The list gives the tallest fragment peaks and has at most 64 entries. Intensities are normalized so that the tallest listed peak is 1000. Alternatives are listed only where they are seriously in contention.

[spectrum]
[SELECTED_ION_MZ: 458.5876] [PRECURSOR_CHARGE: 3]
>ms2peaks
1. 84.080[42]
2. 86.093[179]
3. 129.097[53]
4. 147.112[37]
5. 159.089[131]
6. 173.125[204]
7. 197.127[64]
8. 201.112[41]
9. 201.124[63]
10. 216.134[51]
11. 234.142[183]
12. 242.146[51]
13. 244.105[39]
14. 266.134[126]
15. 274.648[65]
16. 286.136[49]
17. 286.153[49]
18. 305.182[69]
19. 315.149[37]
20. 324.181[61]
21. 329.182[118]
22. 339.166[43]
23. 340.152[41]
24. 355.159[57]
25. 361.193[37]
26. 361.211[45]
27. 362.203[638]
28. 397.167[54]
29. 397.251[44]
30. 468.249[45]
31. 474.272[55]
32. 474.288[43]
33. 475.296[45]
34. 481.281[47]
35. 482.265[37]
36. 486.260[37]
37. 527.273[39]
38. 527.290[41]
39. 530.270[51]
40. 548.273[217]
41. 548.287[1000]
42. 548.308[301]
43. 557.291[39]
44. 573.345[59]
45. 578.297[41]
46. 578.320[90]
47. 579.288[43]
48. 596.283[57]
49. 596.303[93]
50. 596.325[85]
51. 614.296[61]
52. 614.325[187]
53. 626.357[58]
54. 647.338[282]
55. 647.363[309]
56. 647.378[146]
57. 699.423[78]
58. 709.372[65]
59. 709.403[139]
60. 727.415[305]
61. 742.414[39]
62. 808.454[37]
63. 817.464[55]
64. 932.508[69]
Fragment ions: y(1) = 147.112; y(2) = 234.142; y(3) = 305.182; y(4) = 362.203; y(5) = 548.287; y(5)++ = 274.648; y(6) = 647.363; y(6)++ = 324.181; y(8) = 817.464; b(2) = 201.124; b(3) = 329.182; b(5) = 557.291; b(6) = 614.325; y(2)-H2O = 216.134; y(5)-H2O = 530.270; y(5)-NH3++ = 266.134; y(7)-H2O = 742.414; y(11)-H2O++ = 578.320; b(6)-H2O = 596.303; b(8)-H2O = 808.454; a(2) = 173.125; int. WGA = 315.149; imm(W) = 159.089
Assignment: SIQLDGLVWGASK (prob. 99%)
Modifications: none
Theoretical neutral mass: 1372.7351 Da
Mass error: +4.3 ppm
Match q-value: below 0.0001
Precursor neutral mass: 1372.741 Da

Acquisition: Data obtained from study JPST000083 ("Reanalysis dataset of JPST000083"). This sample is of Homo sapiens origin. Recorded for this sample: strain: 414C2 induced pluripotent stem cell line; material: cells. The protease used was trypsin. Which instrument? TripleTOF 5600.